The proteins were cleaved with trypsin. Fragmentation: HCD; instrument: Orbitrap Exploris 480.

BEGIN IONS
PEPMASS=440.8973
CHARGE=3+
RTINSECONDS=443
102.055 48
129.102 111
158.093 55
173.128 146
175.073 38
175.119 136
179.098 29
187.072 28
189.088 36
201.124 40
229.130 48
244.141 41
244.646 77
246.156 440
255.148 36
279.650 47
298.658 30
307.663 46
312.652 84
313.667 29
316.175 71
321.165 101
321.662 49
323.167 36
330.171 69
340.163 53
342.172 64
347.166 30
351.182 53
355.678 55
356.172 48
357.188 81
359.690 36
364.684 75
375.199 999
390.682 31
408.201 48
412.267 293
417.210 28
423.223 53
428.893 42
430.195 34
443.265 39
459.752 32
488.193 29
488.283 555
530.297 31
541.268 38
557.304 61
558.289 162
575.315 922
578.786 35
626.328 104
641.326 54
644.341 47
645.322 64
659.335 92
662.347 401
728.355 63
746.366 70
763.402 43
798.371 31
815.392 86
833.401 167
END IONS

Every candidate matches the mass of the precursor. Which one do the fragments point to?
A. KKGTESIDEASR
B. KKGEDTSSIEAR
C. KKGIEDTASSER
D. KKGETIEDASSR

Candidate B.

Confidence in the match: almost certain, 99%
Identified fragments:
375.199: y3
575.315: y5
488.283: y4
246.156: y2
662.347: y6
833.401: b8
558.289: b5
173.128: int(SI-CO)
175.119: y1
129.102: b2^2+
321.165: b6-H2O^2+
659.335: b6
815.392: b8-H2O
357.188: y3-H2O
244.646: y4^2+
364.684: b7-H2O^2+
746.366: b7
330.171: b6^2+
645.322: y6-NH3
728.355: b7-H2O
557.304: y5-H2O
158.093: y1-NH3
641.326: b6-H2O
321.662: b6-NH3^2+
102.055: E immonium
408.201: b8-H2O^2+
229.130: y2-NH3
279.650: b5^2+
644.341: y6-H2O
763.402: y7
201.124: int(SI)
443.265: b4
541.268: b5-NH3
175.073: int(SS)
189.088: int(TS)
323.167: y6-NH3^2+
430.195: int(KGED)
530.297: a5
179.098: y3-H2O^2+
187.072: int(GE)